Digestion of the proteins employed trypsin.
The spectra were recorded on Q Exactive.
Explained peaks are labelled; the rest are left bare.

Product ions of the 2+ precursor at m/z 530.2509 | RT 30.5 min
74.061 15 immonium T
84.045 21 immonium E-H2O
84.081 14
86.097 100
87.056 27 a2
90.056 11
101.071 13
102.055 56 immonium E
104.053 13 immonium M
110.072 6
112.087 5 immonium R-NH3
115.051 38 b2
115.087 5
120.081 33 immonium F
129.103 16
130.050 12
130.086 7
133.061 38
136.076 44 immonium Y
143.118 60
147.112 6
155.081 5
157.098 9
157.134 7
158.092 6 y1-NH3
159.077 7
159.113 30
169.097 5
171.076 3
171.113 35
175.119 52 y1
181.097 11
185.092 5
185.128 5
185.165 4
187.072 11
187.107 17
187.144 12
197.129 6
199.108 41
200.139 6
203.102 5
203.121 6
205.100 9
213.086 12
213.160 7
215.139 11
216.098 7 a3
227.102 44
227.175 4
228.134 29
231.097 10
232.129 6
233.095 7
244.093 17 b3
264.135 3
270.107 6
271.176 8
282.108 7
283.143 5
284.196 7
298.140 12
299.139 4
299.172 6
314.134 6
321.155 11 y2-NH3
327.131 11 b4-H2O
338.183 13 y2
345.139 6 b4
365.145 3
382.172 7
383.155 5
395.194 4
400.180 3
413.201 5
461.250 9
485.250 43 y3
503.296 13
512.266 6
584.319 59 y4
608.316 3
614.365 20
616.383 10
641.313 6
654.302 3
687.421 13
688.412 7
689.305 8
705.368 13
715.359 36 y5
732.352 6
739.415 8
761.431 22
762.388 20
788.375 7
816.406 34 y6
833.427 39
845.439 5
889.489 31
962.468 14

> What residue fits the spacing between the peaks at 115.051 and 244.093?
The difference is 129.042, which corresponds to glutamate (E), residue mass 129.043.

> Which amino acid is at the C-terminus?
That is arginine (R).

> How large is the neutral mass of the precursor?
Using (m/z − 1.00728) × 2, the mass is 1058.487 Da.

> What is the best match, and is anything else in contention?
GGETMVFYR, 0.99

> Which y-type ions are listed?
y1, y2, y3, y4, y5 and y6.

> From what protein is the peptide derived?
Peptidase, S37 family (MXAN_2253, Q1DA49), residues 359 to 367.